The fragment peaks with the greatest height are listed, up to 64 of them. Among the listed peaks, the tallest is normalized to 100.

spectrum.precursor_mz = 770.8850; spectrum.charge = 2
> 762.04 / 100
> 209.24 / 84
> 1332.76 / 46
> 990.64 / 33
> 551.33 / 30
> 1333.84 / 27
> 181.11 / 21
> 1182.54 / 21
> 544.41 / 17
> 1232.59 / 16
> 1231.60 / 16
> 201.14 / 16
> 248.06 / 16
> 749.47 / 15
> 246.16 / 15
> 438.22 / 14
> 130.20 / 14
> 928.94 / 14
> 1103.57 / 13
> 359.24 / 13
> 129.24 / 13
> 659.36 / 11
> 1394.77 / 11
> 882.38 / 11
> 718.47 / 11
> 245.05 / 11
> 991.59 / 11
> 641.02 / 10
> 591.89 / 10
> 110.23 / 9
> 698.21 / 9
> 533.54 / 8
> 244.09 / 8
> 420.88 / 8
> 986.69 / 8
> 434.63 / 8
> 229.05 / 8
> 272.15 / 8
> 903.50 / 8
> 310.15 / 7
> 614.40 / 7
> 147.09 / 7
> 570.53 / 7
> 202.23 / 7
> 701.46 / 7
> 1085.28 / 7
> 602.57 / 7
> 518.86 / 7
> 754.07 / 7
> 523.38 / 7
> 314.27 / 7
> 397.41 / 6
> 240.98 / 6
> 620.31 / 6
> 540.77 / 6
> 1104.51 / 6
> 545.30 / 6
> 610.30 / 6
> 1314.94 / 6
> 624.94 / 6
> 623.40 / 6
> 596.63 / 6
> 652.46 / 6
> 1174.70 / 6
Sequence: HATGAISEDDGQLVK
Probability correct: 99%
Modifications: none; Elemental formula: C64H105N19O25; Precursor mass error: +1.7 ppm; Backbone bonds with an ion: 11 of 14; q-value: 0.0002; Source protein: Sulfite reductase [NADPH] hemoprotein beta-component (cysI, A9W4X6); Residues: 69-83; Precursor neutral mass: 1539.755 Da; Residues the ladder does not order: H1-A2, E8-D9, G11-Q12
Ion assignments:
mz,ion
762.04,parent-H2O++
209.24,b2
1332.76,y13
990.64,y9
551.33,b6
1333.84,y13 M+1
181.11,a2
1182.54,b12
544.41,y5
1231.60,y12
749.47,b8-H2O
246.16,y2
438.22,b5
130.20,y1-NH3
1103.57,y10
359.24,y3
659.36,y6
1394.77,b14
882.38,b9
991.59,y9 M+1
591.89,b12++
903.50,y8
310.15,b3
147.09,y1
523.38,a6
620.31,b7-H2O
1104.51,y10 M+1
545.30,y5 M+1
610.30,a7
1174.70,y11

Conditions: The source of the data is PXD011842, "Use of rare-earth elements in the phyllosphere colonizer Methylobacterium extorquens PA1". The sample comes from Methylorubrum extorquens PA1. Conditions of this sample: strain: PA1; material: bacterial cells. Cleaved with trypsin. Fragmentation: HCD; instrument: Orbitrap Fusion. MS2 resolution: low (0.5 m/z tolerance).